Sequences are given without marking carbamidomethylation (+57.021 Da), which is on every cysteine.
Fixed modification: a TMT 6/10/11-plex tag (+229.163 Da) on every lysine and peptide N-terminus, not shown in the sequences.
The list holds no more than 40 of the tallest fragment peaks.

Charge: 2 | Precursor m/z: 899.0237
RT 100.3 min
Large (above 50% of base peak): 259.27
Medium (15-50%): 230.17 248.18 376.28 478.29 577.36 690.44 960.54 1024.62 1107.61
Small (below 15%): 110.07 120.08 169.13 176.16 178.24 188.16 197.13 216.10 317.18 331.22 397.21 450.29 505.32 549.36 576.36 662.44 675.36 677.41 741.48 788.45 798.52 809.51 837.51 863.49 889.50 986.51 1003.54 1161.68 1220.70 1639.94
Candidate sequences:
  TFVIFPWTAEK [0.99]
PTMs: only the fixed ones | Error: +2.8 ppm | Explained intensity: 51% | Cleavages seen: 10 of 10 | Protein match: Glutamine synthetase (glnA, P12425) | Residues: 76-86 | Species: Bacillus subtilis
Identified fragments:
376.28: y(1) +K
505.32: y(2) +E
576.36: y(3) +A
677.41: y(4) +T
863.49: y(5) +W
960.54: y(6) +P
1107.61: y(7) +F
1220.70: y(8) +I
331.22: b(1) +T
478.29: b(2) +F
577.36: b(3) +V
690.44: b(4) +I
837.51: b(5) +F
450.29: a(2)
549.36: a(3)
662.44: a(4)
809.51: a(5)
120.08: Imm-F
230.17: intact tag

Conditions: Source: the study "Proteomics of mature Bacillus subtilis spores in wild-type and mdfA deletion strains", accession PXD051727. organism=Bacillus subtilis PY79. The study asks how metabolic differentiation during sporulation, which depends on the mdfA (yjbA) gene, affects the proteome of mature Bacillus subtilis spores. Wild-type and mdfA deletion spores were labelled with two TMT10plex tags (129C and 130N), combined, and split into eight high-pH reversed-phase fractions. Experimental condition: strain: PY79; material: mature spores; extract: high pH reversed-phase peptide fraction; fraction: 8. The digest was prepared with trypsin. These spectra were measured on Orbitrap Fusion.